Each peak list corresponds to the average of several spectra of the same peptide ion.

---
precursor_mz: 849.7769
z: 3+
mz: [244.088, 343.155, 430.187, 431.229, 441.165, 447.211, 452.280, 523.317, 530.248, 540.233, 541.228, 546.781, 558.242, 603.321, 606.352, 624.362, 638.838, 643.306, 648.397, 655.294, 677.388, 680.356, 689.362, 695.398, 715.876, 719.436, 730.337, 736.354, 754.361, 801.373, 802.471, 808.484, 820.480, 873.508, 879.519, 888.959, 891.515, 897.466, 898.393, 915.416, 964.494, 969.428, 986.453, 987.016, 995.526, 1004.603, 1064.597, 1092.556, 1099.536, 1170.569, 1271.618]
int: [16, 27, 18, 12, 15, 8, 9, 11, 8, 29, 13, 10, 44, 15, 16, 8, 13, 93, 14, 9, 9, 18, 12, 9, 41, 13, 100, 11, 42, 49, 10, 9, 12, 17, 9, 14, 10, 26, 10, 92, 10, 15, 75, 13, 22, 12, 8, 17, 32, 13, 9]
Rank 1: DAGVSQPVPIGALATALANASPDQQR
P(correct): 99%
Modified residues: none | Calculated mass: 2546.3089 Da | Share of listed intensity explained: 74% | Bond coverage: 17 of 25 | Order not fixed by the main ion series: D1-G3, P9-I10, G11-A12, L13-A14, P22-D23, Q24-R26
Assigned peaks:
244.09  b3+
343.16  b4+
430.19  b5+
431.23  y3+
452.28  internal-PIGAL
523.32  internal-PIGALA
530.25  a6+
540.23  b6-H2O+
541.23  b6-H2O+ M+1
558.24  b6+
643.31  y5+
655.29  b7+
730.34  y6+
736.35  b8-H2O+
754.36  b8+
801.37  y7+
888.96  y18-NH3++
897.47  y18++
898.39  y8-NH3+
915.42  y8+
964.49  b10+
969.43  y9-NH3+
986.45  y9+
987.02  y20-NH3++
995.53  y20++
1092.56  b12+
1099.54  y10+
1170.57  y11+
1271.62  y12+

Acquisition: This one is from Zea mays. The fragmentation method was CID.